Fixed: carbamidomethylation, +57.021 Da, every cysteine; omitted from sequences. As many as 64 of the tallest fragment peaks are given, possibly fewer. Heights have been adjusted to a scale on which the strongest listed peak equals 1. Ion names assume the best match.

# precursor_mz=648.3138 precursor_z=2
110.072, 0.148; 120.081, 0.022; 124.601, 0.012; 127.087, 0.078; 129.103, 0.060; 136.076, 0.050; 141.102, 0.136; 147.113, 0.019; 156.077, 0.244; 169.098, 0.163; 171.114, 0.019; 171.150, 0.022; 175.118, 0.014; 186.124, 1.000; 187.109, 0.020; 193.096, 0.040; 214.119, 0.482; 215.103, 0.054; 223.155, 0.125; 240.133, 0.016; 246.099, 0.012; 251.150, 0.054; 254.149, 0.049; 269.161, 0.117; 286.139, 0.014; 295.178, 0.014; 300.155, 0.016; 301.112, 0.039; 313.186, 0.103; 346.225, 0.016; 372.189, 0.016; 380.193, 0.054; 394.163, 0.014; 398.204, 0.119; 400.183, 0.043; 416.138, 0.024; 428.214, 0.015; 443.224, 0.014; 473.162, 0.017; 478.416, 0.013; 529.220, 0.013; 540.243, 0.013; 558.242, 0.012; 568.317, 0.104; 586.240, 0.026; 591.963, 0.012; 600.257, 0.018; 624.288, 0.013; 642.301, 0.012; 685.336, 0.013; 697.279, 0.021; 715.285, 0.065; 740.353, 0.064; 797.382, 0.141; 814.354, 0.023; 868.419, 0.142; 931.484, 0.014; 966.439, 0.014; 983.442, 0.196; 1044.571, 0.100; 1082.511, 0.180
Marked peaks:
110.072: Imm-H
156.077: y1
171.114: internal-GI
186.124: a2
187.109: internal-VD-CO
214.119: b2
215.103: internal-VD
251.150: y2-H2O
269.161: y2
286.139: internal-VDA
295.178: b3-H2O
300.155: internal-GIE
301.112: internal-DAGG
313.186: b3
380.193: y3-H2O
398.204: y3
428.214: b4
568.317: y5
740.353: y7
797.382: y8
868.419: y9
983.442: y10
1082.511: y11
Suggested sequence: NVVDAGGDGIEIH (0.99)
Theoretical neutral mass: 1294.6153 Da | Mass error: -1.8 ppm | Matched intensity: 71% | Precursor neutral mass: 1294.613 Da | Termini: one end was not made by the enzyme

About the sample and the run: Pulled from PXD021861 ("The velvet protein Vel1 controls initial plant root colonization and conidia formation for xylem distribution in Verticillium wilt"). This one is from Verticillium dahliae JR2. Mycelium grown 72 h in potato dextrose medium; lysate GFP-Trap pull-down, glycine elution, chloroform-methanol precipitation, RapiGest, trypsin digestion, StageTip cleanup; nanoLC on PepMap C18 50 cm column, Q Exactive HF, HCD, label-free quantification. The sample: strain: JR2; material: mycelium; medium: potato dextrose medium; time: 72 h growth; extract: GFP-Trap affinity pull-down. Proteolytic enzyme: trypsin. MS used: Q Exactive HF. Fragments with a clear isotope pattern were recalculated as singly charged ions.